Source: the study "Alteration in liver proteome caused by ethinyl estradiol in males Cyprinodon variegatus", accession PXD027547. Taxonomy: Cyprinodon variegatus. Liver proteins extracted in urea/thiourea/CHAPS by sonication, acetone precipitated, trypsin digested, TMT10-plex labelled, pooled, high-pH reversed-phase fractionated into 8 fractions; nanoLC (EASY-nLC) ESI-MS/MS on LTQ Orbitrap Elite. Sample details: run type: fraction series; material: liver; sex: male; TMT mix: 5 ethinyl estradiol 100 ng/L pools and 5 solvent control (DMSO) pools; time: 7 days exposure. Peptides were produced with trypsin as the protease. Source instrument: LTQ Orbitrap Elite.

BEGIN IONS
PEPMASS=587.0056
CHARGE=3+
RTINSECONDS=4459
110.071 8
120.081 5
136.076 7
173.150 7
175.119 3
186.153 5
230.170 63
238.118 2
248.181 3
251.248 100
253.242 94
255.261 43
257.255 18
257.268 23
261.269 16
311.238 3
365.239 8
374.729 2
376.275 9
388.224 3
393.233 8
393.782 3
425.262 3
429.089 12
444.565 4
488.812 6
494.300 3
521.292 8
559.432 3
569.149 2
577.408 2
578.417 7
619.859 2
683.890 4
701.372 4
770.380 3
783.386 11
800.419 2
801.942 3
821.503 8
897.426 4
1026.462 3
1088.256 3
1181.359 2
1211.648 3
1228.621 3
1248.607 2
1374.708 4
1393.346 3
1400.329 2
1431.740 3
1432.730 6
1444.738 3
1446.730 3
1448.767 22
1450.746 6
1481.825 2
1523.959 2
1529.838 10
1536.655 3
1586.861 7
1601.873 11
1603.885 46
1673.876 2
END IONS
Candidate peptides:
  [TMT6plex]-YQFDNEK[TMT6plex]K[TMT6plex]: fairly high
Elemental formula: C72[13C]12H130N15[15N]3O22 | Error: +1.6 ppm | Matched intensity: 20% | Bond coverage: 6 of 7 | Protein: Apolipoprotein Bb, tandem duplicate 2 (A0A3Q2C8H7) | Organism: Cyprinodon variegatus | Observed mass: 1757.995 Da
Ion assignments: {"120.081": "Imm-F", "136.076": "Imm-Y", "230.170": "cleaved tag", "365.239": "a1", "376.275": "y1", "393.233": "b1", "488.812": "y4++", "521.292": "b2", "619.859": "y6++", "683.890": "y7++", "783.386": "b4", "897.426": "b5", "1026.462": "b6"}